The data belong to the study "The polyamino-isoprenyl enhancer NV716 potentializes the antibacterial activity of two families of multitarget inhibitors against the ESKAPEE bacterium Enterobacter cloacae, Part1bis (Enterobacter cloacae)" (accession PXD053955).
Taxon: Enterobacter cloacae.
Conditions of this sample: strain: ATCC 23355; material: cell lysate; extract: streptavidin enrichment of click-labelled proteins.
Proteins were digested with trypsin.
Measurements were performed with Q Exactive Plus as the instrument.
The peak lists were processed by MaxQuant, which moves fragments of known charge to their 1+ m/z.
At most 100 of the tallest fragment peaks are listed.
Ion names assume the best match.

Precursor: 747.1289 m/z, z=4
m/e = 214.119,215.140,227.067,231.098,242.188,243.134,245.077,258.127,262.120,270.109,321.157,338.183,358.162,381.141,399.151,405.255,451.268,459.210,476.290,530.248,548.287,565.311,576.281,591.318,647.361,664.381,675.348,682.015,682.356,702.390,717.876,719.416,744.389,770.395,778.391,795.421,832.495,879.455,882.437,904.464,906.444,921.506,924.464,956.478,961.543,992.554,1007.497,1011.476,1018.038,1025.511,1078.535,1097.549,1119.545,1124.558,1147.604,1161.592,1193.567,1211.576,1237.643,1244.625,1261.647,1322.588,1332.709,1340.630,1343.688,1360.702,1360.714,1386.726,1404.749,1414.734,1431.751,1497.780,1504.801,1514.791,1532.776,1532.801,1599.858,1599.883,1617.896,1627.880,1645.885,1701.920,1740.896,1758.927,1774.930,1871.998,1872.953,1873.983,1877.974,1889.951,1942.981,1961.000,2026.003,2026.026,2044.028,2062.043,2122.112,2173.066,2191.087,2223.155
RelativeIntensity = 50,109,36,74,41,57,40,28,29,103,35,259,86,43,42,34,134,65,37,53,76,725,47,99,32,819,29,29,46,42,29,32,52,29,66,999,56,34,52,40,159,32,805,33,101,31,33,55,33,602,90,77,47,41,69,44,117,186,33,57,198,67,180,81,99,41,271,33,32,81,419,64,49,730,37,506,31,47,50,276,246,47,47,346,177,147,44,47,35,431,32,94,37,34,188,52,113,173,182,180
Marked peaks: internal-NV (214.12) | internal-TL (215.14) | internal-ED-H2O (227.07) | internal-TE (231.10) | b2 (242.19) | internal-LE (243.13) | internal-ED (245.08) | y2-NH3 (321.16) | y2 (338.18) | internal-LED (358.16) | b3 (405.26) | y3 (451.27) | internal-TLED (459.21) | b4 (476.29) | y4-NH3 (548.29) | y4 (565.31) | b5 (591.32) | y5 (664.38) | b6-NH3 (702.39) | b6 (719.42) | y6-NH3 (778.39) | y6 (795.42) | b7 (832.50) | b16-NH3++ (879.46) | y7 (924.46) | b8 (961.54) | y8-H2O (1007.50) | y8 (1025.51) | y9-H2O (1078.54) | b10 (1147.60) | y10-H2O (1193.57) | y10 (1211.58) | b11-NH3 (1244.63) | b11 (1261.65) | y11 (1340.63) | b12-NH3 (1343.69) | b12 (1360.71) | b13-NH3 (1414.73) | b13 (1431.75) | a14 (1504.80) | b14-H2O (1514.79) | b14 (1532.80) | a15 (1617.90) | b15-H2O (1627.88) | b15 (1645.89) | b16 (1774.93) | b17 (1889.95) | b18-H2O (1942.98) | b18 (1961.00) | b19-H2O (2044.03) | b19 (2062.04) | b20-H2O (2173.07) | b20 (2191.09)
Best hit: KIYADKLEGENVATLEDATEMVNLYR (prob. 99%)
Mods: none | Monoisotopic mass: 2984.4801 Da | Error: +2.1 ppm | Intensity explained: 78% | Bond coverage: 22 of 25 | Source protein: 2-oxoglutarate dehydrogenase E1 component (sucA, A0A7H8UJN6) | Species: Enterobacter cloacae | Observed mass: 2984.486 Da